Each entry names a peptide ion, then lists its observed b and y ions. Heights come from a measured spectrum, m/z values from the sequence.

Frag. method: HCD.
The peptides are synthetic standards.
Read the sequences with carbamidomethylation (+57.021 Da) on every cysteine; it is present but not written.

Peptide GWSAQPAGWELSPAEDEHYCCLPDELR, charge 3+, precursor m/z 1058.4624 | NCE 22
> (244.1080, 10.2) b2
> (288.2030, 2.4) y2
> (331.1401, 8.4) b3
> (402.1772, 10.6) b4
> (417.2456, 2.6) y3
> (530.2358, 31.6) b5
> (627.2885, 1.2) b6
> (629.3253, 3.2) y5
> (698.3256, 4.9) b7
> (746.3214, 1.1) y11++
> (755.3471, 2.9) b8
> (941.4265, 4.5) b9
> (952.4011, 10.5) y15++
> (995.9171, 13.4) y16++
> (1052.4591, 12.1) y17++
> (1062.4707, 1.3) y8
> (1116.9805, 13.4) y18++
> (1183.5531, 2.8) b11
> (1210.0201, 4.7) y19++
> (1225.5341, 1.1) y9
> (1238.5309, 10.6) y20++
> (1270.5851, 1.0) b12
> (1274.0494, 4.8) y21++
> (1322.5758, 100.0) y22++
> (1379.0708, 7.0) b24++
> (1386.6051, 2.4) y23++
> (1465.6396, 2.6) y25++
> (1903.7949, 1.1) y15

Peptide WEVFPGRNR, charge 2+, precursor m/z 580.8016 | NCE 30
> (175.1190, 28.9) y1
> (289.1619, 6.8) y2
> (300.1722, 29.2) y5++
> (316.1292, 100.0) b2
> (373.7065, 30.9) y6++
> (415.1976, 41.4) b3
> (423.2407, 98.6) y7++
> (487.7620, 15.8) y8++
> (502.2845, 2.4) y4
> (562.2660, 2.9) b4
> (599.3372, 67.6) y5
> (746.4056, 21.7) y6
> (845.4741, 23.8) y7
> (872.4413, 6.3) b7
> (974.5167, 8.2) y8
> (986.4843, 16.3) b8

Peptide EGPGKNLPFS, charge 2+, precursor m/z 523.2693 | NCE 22
> (106.0499, 12.6) y1
> (187.0713, 2.9) b2
> (253.1183, 9.2) y2
> (284.1241, 0.5) b3
> (341.1456, 0.7) b4
> (348.6874, 2.6) b7++
> (350.1711, 95.7) y3
> (397.2138, 32.9) b8++
> (430.2372, 100.0) y8++
> (458.7480, 12.4) y9++
> (463.2551, 2.9) y4
> (469.2405, 1.2) b5
> (470.7480, 26.9) b9++
> (577.2980, 1.6) y5
> (583.2834, 0.7) b6
> (696.3675, 28.7) b7
> (705.3930, 4.2) y6
> (762.4145, 3.9) y7
> (793.4203, 1.2) b8
> (859.4672, 4.0) y8
> (916.4887, 0.4) y9
> (940.4887, 2.9) b9

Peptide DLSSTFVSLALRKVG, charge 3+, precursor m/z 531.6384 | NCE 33
> (175.1077, 3.8) y2
> (229.1183, 43.7) b2
> (316.1503, 8.5) b3
> (422.2742, 6.9) y8++
> (459.3038, 5.9) y4
> (471.8084, 14.4) y9++
> (545.3426, 20.1) y10++
> (572.3879, 13.0) y5
> (595.8664, 13.4) y11++
> (639.3824, 22.0) y12++
> (643.4250, 24.6) y6
> (682.8984, 100.0) y13++
> (756.5090, 14.8) y7
> (843.5411, 58.5) y8
> (942.6095, 26.9) y9
> (1089.6779, 5.2) y10

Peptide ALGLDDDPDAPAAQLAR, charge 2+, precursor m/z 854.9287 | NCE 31
> (175.1190, 10.3) y1
> (185.1284, 13.9) b2
> (242.1499, 32.4) b3
> (246.1561, 5.7) y2
> (355.2340, 4.4) b4
> (359.2401, 6.4) y3
> (399.2350, 2.9) y8++
> (470.2609, 5.4) b5
> (487.2987, 7.0) y4
> (505.2749, 9.6) y10++
> (558.3358, 4.3) y5
> (585.2878, 3.5) b6
> (629.3729, 2.4) y6
> (700.3148, 8.7) b7
> (726.4257, 57.0) y7
> (797.4628, 33.0) y8
> (912.4897, 9.3) y9
> (983.4316, 3.2) b10
> (1009.5425, 100.0) y10
> (1124.5695, 14.5) y11
> (1239.5964, 20.5) y12
> (1354.6233, 25.4) y13
> (1524.7289, 6.8) y15

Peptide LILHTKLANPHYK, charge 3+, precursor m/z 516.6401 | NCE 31
> (147.1128, 49.6) y1
> (227.1754, 46.8) b2
> (310.1761, 18.6) y2
> (447.2350, 8.6) y3
> (502.8162, 9.7) b9++
> (536.3009, 15.1) y9++
> (544.2878, 25.9) y4
> (604.8304, 42.7) y10++
> (619.8720, 6.0) b11++
> (658.3307, 7.6) y5
> (661.3724, 100.0) y11++
> (701.4037, 8.3) b12++
> (717.9144, 17.6) y12++
> (729.3679, 18.0) y6
> (842.4519, 16.9) y7
> (970.5469, 14.4) y8
> (1071.5946, 24.4) y9

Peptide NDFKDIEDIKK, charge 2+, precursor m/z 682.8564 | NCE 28
> (147.1128, 28.4) y1
> (230.0771, 34.1) b2
> (275.2078, 29.9) y2
> (377.1456, 30.5) b3
> (388.2918, 45.0) y3
> (489.2142, 1.8) b8++
> (494.7873, 7.6) y8++
> (503.3188, 14.9) y4
> (505.2405, 3.6) b4
> (568.3215, 100.0) y9++
> (609.8037, 2.9) b10++
> (620.2675, 18.0) b5
> (625.8350, 20.1) y10++
> (632.3614, 13.0) y5
> (733.3515, 11.9) b6
> (745.4454, 18.7) y6
> (860.4724, 59.0) y7
> (862.3941, 10.1) b7
> (977.4211, 43.8) b8
> (988.5673, 32.8) y8
> (1090.5051, 36.4) b9
> (1135.6357, 11.9) y9
> (1218.6001, 12.8) b10
> (1250.6627, 1.3) y10

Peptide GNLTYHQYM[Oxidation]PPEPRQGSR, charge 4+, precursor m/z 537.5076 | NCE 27
> (172.0717, 34.4) b2
> (175.1190, 2.3) y1
> (285.1557, 5.7) b3
> (341.8492, 6.2) y9+++
> (350.6961, 24.6) y6++
> (386.2034, 2.5) b4
> (390.8610, 1.3) y10+++
> (445.2154, 1.4) y11+++
> (463.7438, 11.5) y8++
> (512.2701, 100.0) y9++
> (533.5880, 44.0) y13+++
> (562.7451, 1.4) b9++
> (567.5999, 0.7) b14+++
> (585.7878, 12.0) y10++
> (587.9424, 51.2) y14+++
> (621.6249, 73.8) y15+++
> (659.3196, 69.6) y16+++
> (667.3195, 13.8) y11++
> (686.3256, 3.3) b6
> (697.3339, 0.8) y17+++
> (731.3488, 20.3) y12++
> (799.8782, 3.5) y13++
> (814.3842, 1.8) b7
> (881.4099, 1.3) y14++
> (977.4476, 0.7) b8

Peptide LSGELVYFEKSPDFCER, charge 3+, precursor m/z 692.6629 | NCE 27
> (175.1190, 4.2) y1
> (201.1234, 30.5) b2
> (258.1448, 4.3) b3
> (304.1616, 0.8) y2
> (387.1874, 19.5) b4
> (412.1738, 8.2) y6++
> (455.6898, 1.6) y7++
> (464.1922, 2.6) y3
> (500.2715, 4.4) b5
> (519.7373, 6.1) y8++
> (584.2586, 3.5) y9++
> (599.3399, 4.1) b6
> (611.2606, 14.1) y4
> (657.7928, 13.3) y10++
> (726.2875, 3.7) y5
> (739.3245, 49.1) y11++
> (788.8586, 35.1) y12++
> (823.3403, 32.6) y6
> (845.4007, 30.4) y13++
> (909.4716, 0.7) b8
> (909.9220, 7.0) y14++
> (910.3723, 30.6) y7
> (938.4327, 87.5) y15++
> (981.9487, 100.0) y16++
> (1038.4673, 14.2) y8
> (1167.5099, 9.4) y9
> (1253.6412, 1.4) b11
> (1314.5784, 10.4) y10
> (1477.6416, 9.0) y11
> (1576.7101, 1.3) y12

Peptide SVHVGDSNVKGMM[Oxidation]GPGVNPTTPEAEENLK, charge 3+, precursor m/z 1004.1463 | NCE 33
> (147.1128, 7.7) y1
> (260.1969, 5.2) y2
> (298.1454, 5.2) b6++
> (324.1666, 100.0) b3
> (374.2398, 9.0) y3
> (423.2350, 22.7) b4
> (465.2324, 3.7) y8++
> (480.2565, 6.1) b5
> (503.2824, 11.6) y4
> (595.2834, 8.5) b6
> (614.8064, 2.3) y11++
> (632.3250, 7.3) y5
> (682.3155, 4.1) b7
> (703.3621, 11.3) y6
> (708.3239, 4.0) b14++
> (785.3610, 4.9) b16++
> (796.3584, 8.5) b8
> (798.3992, 3.9) y15++
> (832.4047, 5.6) y7
> (834.8953, 9.3) b17++
> (891.9167, 11.3) b18++
> (895.4268, 18.1) b9
> (929.4575, 60.8) y8
> (1023.5218, 5.2) b10
> (1030.5051, 12.3) y9
> (1058.5061, 3.4) y20++
> (1080.5432, 4.0) b11
> (1131.5529, 6.2) y10
> (1211.5837, 7.6) b12
> (1228.6056, 53.3) y11
> (1254.5784, 4.5) b25++
> (1294.6019, 4.8) y25++
> (1342.6486, 20.3) y12
> (1358.6191, 4.1) b13

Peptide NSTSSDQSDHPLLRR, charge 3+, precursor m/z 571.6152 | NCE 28
> (175.1190, 2.4) y1
> (202.0822, 20.2) b2
> (303.1299, 2.3) b3
> (327.7241, 2.4) y5++
> (390.1619, 0.5) b4
> (396.2536, 34.6) y6++
> (453.7670, 1.8) y7++
> (497.2831, 4.4) y8++
> (561.3123, 19.0) y9++
> (618.8258, 13.7) y10++
> (654.4410, 1.3) y5
> (662.3419, 33.7) y11++
> (705.8578, 96.0) y12++
> (756.3817, 100.0) y13++
> (799.8977, 23.6) y14++

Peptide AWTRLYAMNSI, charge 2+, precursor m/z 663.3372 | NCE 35
> (132.1019, 33.6) y1
> (219.1339, 66.7) y2
> (258.1237, 22.8) b2
> (333.1768, 6.9) y3
> (497.2524, 5.5) b8++
> (515.2725, 44.8) b4
> (628.3566, 19.9) b5
> (791.4199, 60.8) b6
> (862.4570, 100.0) b7
> (993.4975, 77.9) b8
> (1068.5507, 18.9) y9
> (1107.5404, 42.9) b9